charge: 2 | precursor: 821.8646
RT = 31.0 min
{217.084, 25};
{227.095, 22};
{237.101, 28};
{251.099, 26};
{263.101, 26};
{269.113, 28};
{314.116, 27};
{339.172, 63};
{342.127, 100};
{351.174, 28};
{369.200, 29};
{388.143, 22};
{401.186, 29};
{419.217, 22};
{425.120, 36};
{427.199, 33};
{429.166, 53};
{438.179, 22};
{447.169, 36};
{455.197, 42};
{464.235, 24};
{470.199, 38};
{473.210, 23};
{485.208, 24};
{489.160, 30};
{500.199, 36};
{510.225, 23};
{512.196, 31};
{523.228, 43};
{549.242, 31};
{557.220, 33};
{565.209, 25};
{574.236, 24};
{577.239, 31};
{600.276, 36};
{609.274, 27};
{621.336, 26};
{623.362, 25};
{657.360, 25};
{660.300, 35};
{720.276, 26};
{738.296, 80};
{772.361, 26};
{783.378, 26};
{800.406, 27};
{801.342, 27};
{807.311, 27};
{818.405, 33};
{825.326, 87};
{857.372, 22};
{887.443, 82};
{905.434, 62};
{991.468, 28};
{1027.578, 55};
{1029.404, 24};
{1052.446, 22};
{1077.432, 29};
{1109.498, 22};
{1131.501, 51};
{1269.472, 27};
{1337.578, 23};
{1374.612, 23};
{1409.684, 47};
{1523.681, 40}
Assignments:
m/z 269.113: y2
m/z 512.196: y5
m/z 738.296: y7
m/z 825.326: y8
m/z 818.405: b7
m/z 905.434: b8
m/z 1374.612: b13
m/z 251.099: y2-H2O
m/z 720.276: y7-H2O
m/z 807.311: y8-H2O
m/z 600.276: b5-H2O
m/z 342.127: internal-PED
m/z 557.220: internal-PEDAGS
Candidate peptides:
* QLNFDSISPEDAGSY | 90%
Modified residues: none
Theoretical neutral mass: 1641.7158 Da
Cleavages seen: 4 of 14
Organism: Homo sapiens
Observed mass: 1641.715 Da
Order not shown by the fragments: Q1-I7, P9-E10, D11-G13, S14-Y15

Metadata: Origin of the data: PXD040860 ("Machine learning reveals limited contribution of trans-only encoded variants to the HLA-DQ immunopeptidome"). Species of origin: Homo sapiens. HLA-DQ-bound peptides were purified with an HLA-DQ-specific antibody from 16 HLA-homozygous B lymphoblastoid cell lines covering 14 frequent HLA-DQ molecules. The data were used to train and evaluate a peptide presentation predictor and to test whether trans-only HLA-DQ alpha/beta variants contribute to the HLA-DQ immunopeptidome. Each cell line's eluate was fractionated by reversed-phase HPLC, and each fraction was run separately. Recorded for this sample: run type: fraction series; strain: IHW09052; material: HLA-homozygous B lymphoblastoid cells; medium: RPMI with 15% fetal bovine serum and sodium pyruvate; extract: HLA-DQ-bound peptides (SPVL3 antibody affinity eluate); fraction: RP-HPLC fraction 22. The samples were not digested with a protease. Instrument of acquisition: TripleTOF 5600.